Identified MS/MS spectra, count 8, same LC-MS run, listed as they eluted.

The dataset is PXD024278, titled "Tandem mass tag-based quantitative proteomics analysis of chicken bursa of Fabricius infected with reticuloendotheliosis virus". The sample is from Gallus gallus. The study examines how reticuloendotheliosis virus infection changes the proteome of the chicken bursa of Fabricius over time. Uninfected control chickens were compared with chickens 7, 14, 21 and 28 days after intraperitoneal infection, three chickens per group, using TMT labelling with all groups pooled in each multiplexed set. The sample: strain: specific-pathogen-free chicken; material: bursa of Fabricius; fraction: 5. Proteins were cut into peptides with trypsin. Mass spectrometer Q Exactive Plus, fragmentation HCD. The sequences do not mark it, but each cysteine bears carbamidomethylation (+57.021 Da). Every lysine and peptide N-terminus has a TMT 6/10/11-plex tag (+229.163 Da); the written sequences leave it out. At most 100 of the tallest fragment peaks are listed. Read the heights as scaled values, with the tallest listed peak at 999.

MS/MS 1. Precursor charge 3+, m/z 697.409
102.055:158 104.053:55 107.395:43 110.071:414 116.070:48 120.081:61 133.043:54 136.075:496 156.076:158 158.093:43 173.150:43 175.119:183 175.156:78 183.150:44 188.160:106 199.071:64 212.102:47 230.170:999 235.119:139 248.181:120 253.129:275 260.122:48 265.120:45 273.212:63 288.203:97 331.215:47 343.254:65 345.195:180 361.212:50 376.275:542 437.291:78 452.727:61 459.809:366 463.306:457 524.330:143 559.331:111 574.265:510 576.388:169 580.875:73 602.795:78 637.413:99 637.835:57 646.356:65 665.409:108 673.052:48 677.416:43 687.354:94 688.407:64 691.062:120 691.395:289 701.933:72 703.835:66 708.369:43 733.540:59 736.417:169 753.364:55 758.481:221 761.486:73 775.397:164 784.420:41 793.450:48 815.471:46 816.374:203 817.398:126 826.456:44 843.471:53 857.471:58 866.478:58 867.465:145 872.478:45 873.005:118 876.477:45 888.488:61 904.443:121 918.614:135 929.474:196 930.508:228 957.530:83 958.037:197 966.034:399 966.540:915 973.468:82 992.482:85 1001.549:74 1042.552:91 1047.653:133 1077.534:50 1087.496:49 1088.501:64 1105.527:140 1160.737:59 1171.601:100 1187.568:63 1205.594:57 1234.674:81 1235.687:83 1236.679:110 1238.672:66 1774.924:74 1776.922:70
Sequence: DNDIELLEGQKK selected as M+1 (confidence 0.99)
Explained peaks:
mz,ion
376.28,y1
733.54,y2
918.61,y4
459.81,y4²⁺
1047.65,y5
524.33,y5²⁺
1160.74,y6
580.88,y6²⁺
637.41,y7²⁺
701.93,y8²⁺
758.48,y9²⁺
873.01,y11²⁺
345.20,b1
574.27,b3
687.35,b4
929.47,b6
1042.55,b7
1171.60,b8
857.47,b11²⁺
691.06,precursor-H2O³⁺
691.40,precursor-NH3³⁺
102.06,immonium E
230.17,whole tag

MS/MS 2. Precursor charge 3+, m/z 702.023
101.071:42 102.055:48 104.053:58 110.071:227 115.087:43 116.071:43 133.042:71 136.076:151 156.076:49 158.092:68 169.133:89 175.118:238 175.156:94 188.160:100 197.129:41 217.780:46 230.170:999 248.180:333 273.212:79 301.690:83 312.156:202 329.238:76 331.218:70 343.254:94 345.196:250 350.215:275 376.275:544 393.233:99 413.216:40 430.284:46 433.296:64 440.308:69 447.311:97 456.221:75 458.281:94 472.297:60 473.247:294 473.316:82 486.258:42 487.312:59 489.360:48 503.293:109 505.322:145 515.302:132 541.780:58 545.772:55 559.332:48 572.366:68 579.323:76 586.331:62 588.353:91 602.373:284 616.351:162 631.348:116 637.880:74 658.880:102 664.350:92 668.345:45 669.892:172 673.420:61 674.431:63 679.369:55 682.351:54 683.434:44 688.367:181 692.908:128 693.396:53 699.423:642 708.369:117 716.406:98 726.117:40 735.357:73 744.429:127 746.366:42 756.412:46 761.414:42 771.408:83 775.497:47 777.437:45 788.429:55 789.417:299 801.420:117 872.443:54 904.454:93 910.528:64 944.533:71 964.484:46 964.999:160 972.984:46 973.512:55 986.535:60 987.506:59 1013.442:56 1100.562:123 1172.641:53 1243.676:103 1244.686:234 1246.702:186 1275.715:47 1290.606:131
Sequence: IESETPVDMATNIPSNR selected as M+1 (confidence 0.99)
Explained peaks:
mz,ion
175.12,y1
473.25,y4
586.33,y5
801.42,y7
872.44,y8
343.25,b1
472.30,b2
559.33,b3
688.37,b4
789.42,b5
1100.56,b8
158.09,y1-NH3
456.22,y4-NH3
682.35,y6-H2O
771.41,b5-H2O
102.06,immonium E
104.05,immonium M
230.17,whole tag

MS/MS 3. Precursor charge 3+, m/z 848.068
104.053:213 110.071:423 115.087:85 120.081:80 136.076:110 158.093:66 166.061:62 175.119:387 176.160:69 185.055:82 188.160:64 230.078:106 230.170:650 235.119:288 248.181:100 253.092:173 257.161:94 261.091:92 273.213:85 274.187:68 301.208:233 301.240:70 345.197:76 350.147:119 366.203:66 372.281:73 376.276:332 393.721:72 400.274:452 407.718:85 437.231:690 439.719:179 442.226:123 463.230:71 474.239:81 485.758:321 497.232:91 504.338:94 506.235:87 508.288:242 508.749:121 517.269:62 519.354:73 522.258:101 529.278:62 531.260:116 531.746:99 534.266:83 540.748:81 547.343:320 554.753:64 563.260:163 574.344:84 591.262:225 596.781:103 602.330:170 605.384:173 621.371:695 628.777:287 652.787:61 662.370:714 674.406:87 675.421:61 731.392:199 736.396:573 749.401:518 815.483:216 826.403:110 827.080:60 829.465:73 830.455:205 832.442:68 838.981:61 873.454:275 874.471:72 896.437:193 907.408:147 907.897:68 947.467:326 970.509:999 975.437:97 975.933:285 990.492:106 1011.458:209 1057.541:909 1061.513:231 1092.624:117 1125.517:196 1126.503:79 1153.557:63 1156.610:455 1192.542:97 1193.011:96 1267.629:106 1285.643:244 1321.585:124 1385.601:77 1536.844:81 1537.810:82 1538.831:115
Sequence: AVFDSM(ox)DNMEVSPHDIAYVR selected as M+1 (confidence 0.99)
Explained peaks:
mz,ion
175.12,y1
274.19,y2
508.29,y4
621.37,y5
736.40,y6
873.45,y7
437.23,y7²⁺
970.51,y8
485.76,y8²⁺
1057.54,y9
529.28,y9²⁺
1156.61,y10
1285.64,y11
301.21,b1
400.27,b2
547.34,b3
662.37,b4
749.40,b5
896.44,b6
1011.46,b7
1125.52,b8
1385.60,b10
158.09,y1-NH3
257.16,y2-NH3
1267.63,y11-H2O
731.39,b5-H2O
832.44,b6-CH4SO
947.47,b7-CH4SO
1061.51,b8-CH4SO
1192.54,b9-CH4SO
1321.59,b10-CH4SO
273.21,a1
372.28,a2
826.40,precursor-CH4SO³⁺
230.08,internal DN
235.12,internal PH
253.09,internal HD
261.09,internal ME
350.15,internal PHD
463.23,internal PHDI
534.27,internal PHDIA
104.05,immonium M
110.07,immonium H
120.08,immonium F
136.08,immonium Y
230.17,whole tag

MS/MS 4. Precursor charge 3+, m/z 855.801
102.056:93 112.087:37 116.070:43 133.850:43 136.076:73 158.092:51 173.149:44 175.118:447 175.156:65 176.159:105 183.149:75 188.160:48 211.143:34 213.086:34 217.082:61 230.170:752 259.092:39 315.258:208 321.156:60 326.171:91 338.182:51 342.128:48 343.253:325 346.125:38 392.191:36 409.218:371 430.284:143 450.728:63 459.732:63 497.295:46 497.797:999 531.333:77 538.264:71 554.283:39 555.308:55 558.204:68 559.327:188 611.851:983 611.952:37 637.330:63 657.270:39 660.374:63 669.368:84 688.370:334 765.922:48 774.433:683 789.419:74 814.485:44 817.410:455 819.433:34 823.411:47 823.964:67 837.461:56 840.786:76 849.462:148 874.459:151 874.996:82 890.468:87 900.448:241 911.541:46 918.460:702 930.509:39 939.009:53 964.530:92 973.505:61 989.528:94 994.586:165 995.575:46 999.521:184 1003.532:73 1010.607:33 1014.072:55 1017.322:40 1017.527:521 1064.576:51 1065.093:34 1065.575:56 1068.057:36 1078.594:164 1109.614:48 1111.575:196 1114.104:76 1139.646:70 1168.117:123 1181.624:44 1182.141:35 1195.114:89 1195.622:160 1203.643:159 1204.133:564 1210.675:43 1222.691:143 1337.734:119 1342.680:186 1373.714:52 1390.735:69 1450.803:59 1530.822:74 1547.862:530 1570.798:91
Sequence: LSEEETVPLDLDKVEAYR selected as M+1 (confidence 0.99)
Explained peaks:
mz,ion
175.12,y1
338.18,y2
409.22,y3
538.26,y4
637.33,y5
994.59,y6
497.80,y6²⁺
1109.61,y7
555.31,y7²⁺
1222.69,y8
611.85,y8²⁺
1337.73,y9
669.37,y9²⁺
1450.80,y10
1547.86,y11
774.43,y11²⁺
823.96,y12²⁺
939.01,y14²⁺
1003.53,y15²⁺
1068.06,y16²⁺
1111.58,y17²⁺
343.25,b1
430.28,b2
559.33,b3
688.37,b4
817.41,b5
918.46,b6
1017.53,b7
1342.68,b10
1570.80,b12
964.53,b13²⁺
1014.07,b14²⁺
1078.59,b15²⁺
1114.10,b16²⁺
1195.62,b17²⁺
158.09,y1-NH3
321.16,y2-NH3
392.19,y3-NH3
1530.82,y11-NH3
765.92,y11-NH3²⁺
930.51,y14-NH3²⁺
900.45,b6-H2O
999.52,b7-H2O
315.26,a1
531.33,a3
660.37,a4
789.42,a5
890.47,a6
989.53,a7
849.46,precursor-H2O³⁺
183.15,internal PL-CO
211.14,internal PL
217.08,internal SE
259.09,internal EE
326.17,internal PLD
346.13,internal SEE
554.28,internal PLDLD
911.54,internal PLDLDK
102.06,immonium E
112.09,immonium R-NH3
136.08,immonium Y
230.17,whole tag

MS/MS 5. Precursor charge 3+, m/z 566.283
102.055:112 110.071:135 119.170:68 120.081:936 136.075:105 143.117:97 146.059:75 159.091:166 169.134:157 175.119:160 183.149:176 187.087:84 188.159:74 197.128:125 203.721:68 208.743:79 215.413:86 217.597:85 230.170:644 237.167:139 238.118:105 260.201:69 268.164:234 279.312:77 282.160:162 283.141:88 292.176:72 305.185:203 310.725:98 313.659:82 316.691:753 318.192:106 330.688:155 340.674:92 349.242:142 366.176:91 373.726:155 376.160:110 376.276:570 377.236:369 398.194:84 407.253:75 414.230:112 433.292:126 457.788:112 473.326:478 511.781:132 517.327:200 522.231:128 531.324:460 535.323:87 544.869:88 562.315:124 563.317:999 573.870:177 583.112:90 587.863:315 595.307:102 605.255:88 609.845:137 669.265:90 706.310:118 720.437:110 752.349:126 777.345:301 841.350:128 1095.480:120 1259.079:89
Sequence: FWPPVATM(ox)EW(diox)R (confidence 0.90)
Explained peaks:
mz,ion
175.12,y1
522.23,y3
669.27,y4
841.35,y6
377.24,b1
563.32,b2
376.16,y2-NH3
706.31,y5-CH4SO
349.24,a1
535.32,a2
268.16,internal PVA
102.06,immonium E
120.08,immonium F
159.09,immonium W
230.17,whole tag

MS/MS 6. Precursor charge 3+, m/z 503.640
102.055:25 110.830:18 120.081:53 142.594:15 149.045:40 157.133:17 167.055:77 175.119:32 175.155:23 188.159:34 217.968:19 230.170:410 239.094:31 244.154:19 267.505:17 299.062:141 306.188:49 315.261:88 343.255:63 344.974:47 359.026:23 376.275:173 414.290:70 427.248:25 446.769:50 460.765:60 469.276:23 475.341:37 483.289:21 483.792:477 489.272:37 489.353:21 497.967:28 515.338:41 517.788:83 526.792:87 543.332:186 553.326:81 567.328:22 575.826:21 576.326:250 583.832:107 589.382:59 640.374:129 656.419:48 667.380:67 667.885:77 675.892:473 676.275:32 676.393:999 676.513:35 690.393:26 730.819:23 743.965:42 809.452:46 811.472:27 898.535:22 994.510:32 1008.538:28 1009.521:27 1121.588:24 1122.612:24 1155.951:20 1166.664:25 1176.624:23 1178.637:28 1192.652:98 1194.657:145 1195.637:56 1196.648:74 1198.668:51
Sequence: IAELLENVK with a sodium ion in place of a proton (+21.982 Da) (unlocalised) (confidence 0.90)
Explained peaks:
mz,ion
376.28,y1
475.34,y2
589.38,y3
427.25,y5²⁺
483.79,y6²⁺
1166.66,y8
583.83,y8²⁺
343.26,b1
414.29,b2
543.33,b3
656.42,b4
315.26,a1
515.34,a3
497.97,precursor-NH3³⁺
102.06,immonium E
230.17,whole tag

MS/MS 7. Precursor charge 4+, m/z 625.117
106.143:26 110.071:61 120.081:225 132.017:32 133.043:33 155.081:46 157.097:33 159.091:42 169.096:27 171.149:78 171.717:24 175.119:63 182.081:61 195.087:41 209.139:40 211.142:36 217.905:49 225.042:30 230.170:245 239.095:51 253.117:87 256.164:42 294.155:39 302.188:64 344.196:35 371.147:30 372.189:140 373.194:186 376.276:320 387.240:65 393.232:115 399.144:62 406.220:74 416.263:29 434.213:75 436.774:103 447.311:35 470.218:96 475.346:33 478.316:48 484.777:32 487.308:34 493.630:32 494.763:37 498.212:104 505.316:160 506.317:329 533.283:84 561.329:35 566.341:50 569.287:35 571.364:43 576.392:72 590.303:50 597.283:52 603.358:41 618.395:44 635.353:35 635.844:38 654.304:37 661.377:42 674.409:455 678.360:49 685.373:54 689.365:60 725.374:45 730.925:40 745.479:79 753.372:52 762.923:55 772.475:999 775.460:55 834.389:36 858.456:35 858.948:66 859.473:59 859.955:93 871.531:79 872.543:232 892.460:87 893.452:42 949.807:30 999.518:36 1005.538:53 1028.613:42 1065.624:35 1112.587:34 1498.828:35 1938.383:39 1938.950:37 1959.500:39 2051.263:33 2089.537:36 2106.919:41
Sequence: YIPAVVVGVVGM(ox)GHVPGIEK selected as M+2 (confidence 0.99)
Explained peaks:
mz,ion
376.28,y1
505.32,y2
618.40,y3
772.48,y5
1065.62,y8
762.92,y13²⁺
393.23,b1
506.32,b2
674.41,b4
872.54,b6
487.31,y2-H2O
730.93,y13-CH4SO²⁺
478.32,a2
155.08,internal PG
157.10,internal VG
169.10,internal PA
195.09,internal GH
211.14,internal IP
256.16,internal VVG
294.16,internal GHV
399.14,internal GM(ox)GH
110.07,immonium H
230.17,whole tag

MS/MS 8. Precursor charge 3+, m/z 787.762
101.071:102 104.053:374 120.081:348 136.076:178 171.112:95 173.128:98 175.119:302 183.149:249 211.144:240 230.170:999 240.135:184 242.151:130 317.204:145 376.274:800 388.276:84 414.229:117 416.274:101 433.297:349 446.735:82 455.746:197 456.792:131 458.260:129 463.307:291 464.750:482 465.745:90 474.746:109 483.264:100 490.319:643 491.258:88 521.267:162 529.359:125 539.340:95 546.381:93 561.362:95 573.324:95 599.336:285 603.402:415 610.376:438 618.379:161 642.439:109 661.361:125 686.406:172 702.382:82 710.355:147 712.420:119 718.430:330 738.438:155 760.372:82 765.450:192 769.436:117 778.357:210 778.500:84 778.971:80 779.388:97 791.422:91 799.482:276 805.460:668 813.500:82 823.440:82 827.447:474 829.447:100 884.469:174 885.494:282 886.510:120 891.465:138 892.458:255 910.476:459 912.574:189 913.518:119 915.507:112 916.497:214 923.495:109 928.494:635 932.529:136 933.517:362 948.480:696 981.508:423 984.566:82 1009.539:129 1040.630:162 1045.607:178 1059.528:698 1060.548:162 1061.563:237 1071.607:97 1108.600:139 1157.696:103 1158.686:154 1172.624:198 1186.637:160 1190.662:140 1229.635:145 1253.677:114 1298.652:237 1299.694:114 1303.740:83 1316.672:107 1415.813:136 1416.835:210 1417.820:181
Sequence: ESSGSTLGILN(deam)SVFQFSK selected as M+1 (confidence 0.90)
Explained peaks:
mz,ion
376.27,y1
463.31,y2
610.38,y3
738.44,y4
885.49,y5
984.57,y6
1071.61,y7
1186.64,y8
1299.69,y9
891.47,b7
948.48,b8
1061.56,b9
760.37,b6-H2O
101.07,immonium Q
120.08,immonium F
230.17,whole tag
Likely interfering peptide: TTYDLSVVPIYDFGQGK, 3+, precursor 787.76. Ions: y2 433.30, y4 618.38, b4 710.36, y5 765.45, b5 823.44, b6 910.48, b7 1009.54, b8 1108.60, y9 1253.68